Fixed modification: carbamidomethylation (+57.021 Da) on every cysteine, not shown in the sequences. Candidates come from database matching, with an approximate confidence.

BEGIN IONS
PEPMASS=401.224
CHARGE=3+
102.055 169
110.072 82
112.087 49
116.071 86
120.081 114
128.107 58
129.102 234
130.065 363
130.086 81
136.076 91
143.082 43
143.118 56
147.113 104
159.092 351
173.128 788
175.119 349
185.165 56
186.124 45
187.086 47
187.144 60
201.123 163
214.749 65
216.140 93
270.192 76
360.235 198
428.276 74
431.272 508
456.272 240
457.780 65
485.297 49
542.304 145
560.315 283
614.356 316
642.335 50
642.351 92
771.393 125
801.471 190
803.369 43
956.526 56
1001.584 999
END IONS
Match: RIWWEAGKR (almost certain, 99%)
Mods: none | Elemental formula: C56H84N18O12 | Intensity explained: 43% | Backbone bonds with an ion: 6 of 8 | Measured neutral mass: 1200.650 Da | Stretches of unproven order: R1-I2, G7-K8
Fragment annotation:
102.055,E immonium
112.087,R-NH3 immonium
159.092,W immonium
175.119,y1
216.140,y4^2+
270.192,b2
360.235,y3
428.276,a3
431.272,y4
456.272,b3
542.304,y5-H2O
560.315,y5
614.356,a4
642.351,b4
771.393,b5

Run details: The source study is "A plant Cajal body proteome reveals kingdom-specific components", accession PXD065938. The sample is from Nicotiana benthamiana. Experimental condition: material: leaf; extract: streptavidin-enriched biotinylated proteins; treatment: biotin labelling; method: Q Exactive HF, top7; pooled peak list. Enzyme used for proteolysis: trypsin. Where isotope peaks gave a fragment's charge, it was converted to its singly charged m/z.